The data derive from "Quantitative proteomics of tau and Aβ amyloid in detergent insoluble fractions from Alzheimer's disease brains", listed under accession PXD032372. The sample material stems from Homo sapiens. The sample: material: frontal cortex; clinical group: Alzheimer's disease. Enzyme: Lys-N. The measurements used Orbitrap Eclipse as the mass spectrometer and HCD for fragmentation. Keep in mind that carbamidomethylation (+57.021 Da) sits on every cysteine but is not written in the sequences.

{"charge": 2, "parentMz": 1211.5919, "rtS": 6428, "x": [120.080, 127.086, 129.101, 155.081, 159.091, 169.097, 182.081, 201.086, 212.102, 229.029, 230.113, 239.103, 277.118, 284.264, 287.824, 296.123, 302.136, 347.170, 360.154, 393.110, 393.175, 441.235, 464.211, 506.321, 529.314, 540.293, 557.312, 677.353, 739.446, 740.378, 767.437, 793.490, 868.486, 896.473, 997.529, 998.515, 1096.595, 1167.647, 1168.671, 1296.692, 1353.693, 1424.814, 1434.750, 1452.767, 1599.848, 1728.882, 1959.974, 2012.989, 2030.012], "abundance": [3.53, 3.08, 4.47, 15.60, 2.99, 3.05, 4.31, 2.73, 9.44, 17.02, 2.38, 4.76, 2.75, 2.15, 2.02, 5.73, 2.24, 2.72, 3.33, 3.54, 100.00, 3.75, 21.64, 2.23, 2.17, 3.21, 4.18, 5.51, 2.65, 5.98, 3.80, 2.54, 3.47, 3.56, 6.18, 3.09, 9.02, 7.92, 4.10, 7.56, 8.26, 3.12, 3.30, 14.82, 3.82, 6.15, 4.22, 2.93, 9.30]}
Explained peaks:
* 120.08 = immonium F
* 127.09 = int. PG-CO
* 155.08 = int. PG
* 159.09 = immonium W
* 169.10 = int. AP
* 182.08 = y1
* 201.09 = int. AE
* 212.10 = int. PGG
* 239.10 = y2
* 277.12 = int. FE
* 296.12 = y3
* 302.14 = int. TEA
* 393.18 = y4
* 441.24 = int. PLTE
* 464.21 = y5
* 529.31 = a4
* 557.31 = b4
* 677.35 = b12²⁺
* 739.45 = a6
* 767.44 = b6
* 868.49 = b7
* 997.53 = b8
* 1096.60 = b9
* 1167.65 = b10
* 1296.69 = b11
* 1353.69 = b12
* 1434.75 = b13-H2O
* 1452.77 = b13
* 1599.85 = b14
* 1728.88 = b15
* 2012.99 = b18-NH3
* 2030.01 = b18
Peptide: KLEWPLTEVAEGVFETEAPGGY
Confidence: 0.99
Runners-up: none in contention
Chemical formula: C112H164N24O36
Calculated monoisotopic mass: 2421.1740 Da
Cleavages seen: 16 of 21
Order taken from the database: K1-W4, P5-L6, T16-E17